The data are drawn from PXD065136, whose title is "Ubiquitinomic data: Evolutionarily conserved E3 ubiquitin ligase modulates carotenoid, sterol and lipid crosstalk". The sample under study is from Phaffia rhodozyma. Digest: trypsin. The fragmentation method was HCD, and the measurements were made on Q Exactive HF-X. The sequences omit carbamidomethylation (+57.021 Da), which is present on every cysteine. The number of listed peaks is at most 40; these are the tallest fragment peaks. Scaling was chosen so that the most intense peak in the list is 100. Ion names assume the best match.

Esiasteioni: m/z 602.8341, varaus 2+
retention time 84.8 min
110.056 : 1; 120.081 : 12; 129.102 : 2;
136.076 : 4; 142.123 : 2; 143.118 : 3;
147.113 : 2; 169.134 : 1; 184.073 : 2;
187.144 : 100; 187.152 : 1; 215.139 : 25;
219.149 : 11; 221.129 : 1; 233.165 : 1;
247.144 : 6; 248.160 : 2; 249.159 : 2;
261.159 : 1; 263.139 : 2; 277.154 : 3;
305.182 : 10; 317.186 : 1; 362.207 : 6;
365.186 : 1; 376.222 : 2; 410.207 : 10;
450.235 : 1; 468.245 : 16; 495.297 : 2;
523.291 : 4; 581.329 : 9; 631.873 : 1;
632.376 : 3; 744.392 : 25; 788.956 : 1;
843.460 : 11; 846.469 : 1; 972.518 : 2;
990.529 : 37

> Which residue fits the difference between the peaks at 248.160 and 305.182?
The gap amounts to 57.022; the matching residue is glycine (G) at residue mass 57.021.

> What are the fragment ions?
147.113 is y_1, 248.160 is y_2, 305.182 is y_3, 468.245 is y_4, 581.329 is y_5, 744.392 is y_6, 843.460 is y_7, 990.529 is y_8, 215.139 is b_2, 362.207 is b_3, 129.102 is y_1-H2O, 450.235 is y_4-H2O, 972.518 is y_8-H2O, 187.144 is a_2, 219.149 is int(FV-CO), 233.165 is int(IF-CO), 247.144 is int(FV), 249.159 is int(YL-CO), 261.159 is int(IF), 263.139 is int(VY), 277.154 is int(YL), 376.222 is int(VYL), 410.207 is int(FVY), 523.291 is int(IFVY), 120.081 is imm. F, 136.076 is imm. Y

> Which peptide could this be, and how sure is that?
TIFVYLYGTK
Conf.: confident, 99%

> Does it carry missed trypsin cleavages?
Zero.